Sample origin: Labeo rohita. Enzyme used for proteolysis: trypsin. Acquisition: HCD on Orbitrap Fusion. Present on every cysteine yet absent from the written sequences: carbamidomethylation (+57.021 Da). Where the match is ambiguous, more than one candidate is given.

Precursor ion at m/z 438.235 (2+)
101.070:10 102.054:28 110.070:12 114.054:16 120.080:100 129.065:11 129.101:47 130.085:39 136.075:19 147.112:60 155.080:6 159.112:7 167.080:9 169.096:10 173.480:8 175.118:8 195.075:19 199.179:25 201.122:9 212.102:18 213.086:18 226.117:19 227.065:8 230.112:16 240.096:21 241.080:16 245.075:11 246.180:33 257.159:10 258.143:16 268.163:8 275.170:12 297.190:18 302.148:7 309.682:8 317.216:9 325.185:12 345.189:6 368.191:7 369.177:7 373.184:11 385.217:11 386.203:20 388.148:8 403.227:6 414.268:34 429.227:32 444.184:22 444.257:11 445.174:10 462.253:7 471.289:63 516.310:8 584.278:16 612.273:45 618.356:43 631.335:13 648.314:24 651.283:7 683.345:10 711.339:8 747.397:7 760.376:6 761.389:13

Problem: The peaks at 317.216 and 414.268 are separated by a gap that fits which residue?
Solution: Gap 97.052: proline (P), residue mass 97.053.

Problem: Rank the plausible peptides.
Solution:
- QEFGPAVK (high, 99%)

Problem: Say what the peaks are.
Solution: 120.080 Imm-F | 471.289 y5 | 147.112 y1 | 129.101 y1-H2O | 612.273 b6-H2O | 618.356 y6 | 130.085 y1-NH3 | 414.268 y4 | 246.180 y2 | 429.227 prec-H2O^2 | 102.054 Imm-E | 444.184 b4-H2O | 240.096 b2-H2O | 226.117 internal GPA | 241.080 b2-NH3 | 230.112 a2 | 325.185 internal GPAV | 373.184 internal FGPA | 101.070 a1 | 169.096 internal PA | 317.216 y3 | 711.339 b7-H2O | 388.148 b3-NH3 | 268.163 internal PAV | 309.682 y6^2 | 302.148 internal FGP | 747.397 y7 | 155.080 internal GP

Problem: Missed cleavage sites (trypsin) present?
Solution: No missed cleavages.